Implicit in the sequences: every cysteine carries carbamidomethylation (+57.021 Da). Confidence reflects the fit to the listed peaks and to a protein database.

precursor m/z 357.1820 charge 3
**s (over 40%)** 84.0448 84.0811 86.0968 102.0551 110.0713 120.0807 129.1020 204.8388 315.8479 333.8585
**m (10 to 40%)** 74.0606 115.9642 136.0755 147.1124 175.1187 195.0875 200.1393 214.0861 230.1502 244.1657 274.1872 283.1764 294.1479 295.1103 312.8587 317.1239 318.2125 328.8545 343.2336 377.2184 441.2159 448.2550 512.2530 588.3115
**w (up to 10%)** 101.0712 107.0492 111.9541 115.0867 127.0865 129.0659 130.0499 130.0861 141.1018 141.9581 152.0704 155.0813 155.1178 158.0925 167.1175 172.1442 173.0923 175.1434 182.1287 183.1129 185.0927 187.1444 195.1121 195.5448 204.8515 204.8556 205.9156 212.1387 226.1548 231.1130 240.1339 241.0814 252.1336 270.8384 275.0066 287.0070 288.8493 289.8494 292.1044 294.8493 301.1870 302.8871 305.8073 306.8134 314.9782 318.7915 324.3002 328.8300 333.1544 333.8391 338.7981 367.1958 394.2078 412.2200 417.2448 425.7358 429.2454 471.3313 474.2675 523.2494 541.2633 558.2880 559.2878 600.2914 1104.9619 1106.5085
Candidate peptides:
1. KATQEAFM[Oxidation]K [0.90]
Formula: C46H76N12O15S; Monoisotopic mass: 1068.5274 Da; Intensity explained: 38%; Backbone bonds with an ion: 7 of 8; Protein's organism: Mus musculus; Neutral mass: 1068.524 Da
Identified fragments:
  74.0606 y1^2+
  84.0448 imm. E-H2O
  84.0811 imm. K-NH3
  101.0712 imm. Q
  102.0551 imm. E
  120.0807 imm. F
  129.1020 y1-H2O
  130.0861 y1-NH3
  147.1124 y1
  172.1442 a2
  182.1287 b2-H2O
  183.1129 b2-NH3
  200.1393 b2
  230.1502 y2-CH4SO
  283.1764 b3-H2O
  294.1479 y2
  301.1870 b3
  377.2184 y3-CH4SO
  412.2200 b4-NH3
  429.2454 b4
  441.2159 y3
  448.2550 y4-CH4SO
  512.2530 y4
  541.2633 b5-NH3
  558.2880 b5

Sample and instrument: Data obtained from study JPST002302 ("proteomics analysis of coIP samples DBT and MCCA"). The sample was taken from Mus musculus. Recorded for this sample: genotype: wild type; treatment: IgG control pull-down. Proteolysis: trypsin. Spectra were acquired by HCD fragmentation; the instrument was Q Exactive.